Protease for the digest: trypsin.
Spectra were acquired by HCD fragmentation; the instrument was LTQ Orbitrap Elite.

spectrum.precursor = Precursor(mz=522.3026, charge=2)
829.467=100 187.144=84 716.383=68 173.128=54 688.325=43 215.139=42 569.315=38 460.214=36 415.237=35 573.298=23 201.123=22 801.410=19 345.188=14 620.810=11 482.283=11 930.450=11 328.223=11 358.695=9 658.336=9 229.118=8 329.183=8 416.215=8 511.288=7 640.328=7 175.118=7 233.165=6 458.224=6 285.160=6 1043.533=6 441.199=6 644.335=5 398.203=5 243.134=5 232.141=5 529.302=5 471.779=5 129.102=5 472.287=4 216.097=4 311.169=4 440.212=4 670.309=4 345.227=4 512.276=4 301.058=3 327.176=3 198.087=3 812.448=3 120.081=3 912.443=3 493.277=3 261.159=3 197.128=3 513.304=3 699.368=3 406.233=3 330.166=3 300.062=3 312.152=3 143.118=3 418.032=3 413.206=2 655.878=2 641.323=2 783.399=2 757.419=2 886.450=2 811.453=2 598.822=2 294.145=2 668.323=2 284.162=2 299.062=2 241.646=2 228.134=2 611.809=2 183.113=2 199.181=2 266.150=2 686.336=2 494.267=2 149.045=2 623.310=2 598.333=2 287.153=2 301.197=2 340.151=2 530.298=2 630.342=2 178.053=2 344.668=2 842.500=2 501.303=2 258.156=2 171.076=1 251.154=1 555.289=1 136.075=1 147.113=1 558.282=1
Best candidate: TILFSHLGR (almost certain)
PTMs: none
Elemental formula: C48H78N14O12
Calculated monoisotopic mass: 1042.5924 Da
Peak identities: 175.118 [y1], 232.141 [y2], 345.227 [y3], 482.283 [y4], 241.646 [y4 2+], 569.315 [y5], 285.160 [y5 2+], 716.383 [y6], 358.695 [y6 2+], 829.467 [y7], 415.237 [y7 2+], 471.779 [y8 2+], 215.139 [b2], 328.223 [b3], 811.453 [y7-H2O], 812.448 [y7-NH3], 406.233 [y7-H2O 2+], 197.128 [b2-H2O], 187.144 [a2], 233.165 [internal LF-CO], 261.159 [internal LF], 120.081 [imm. F]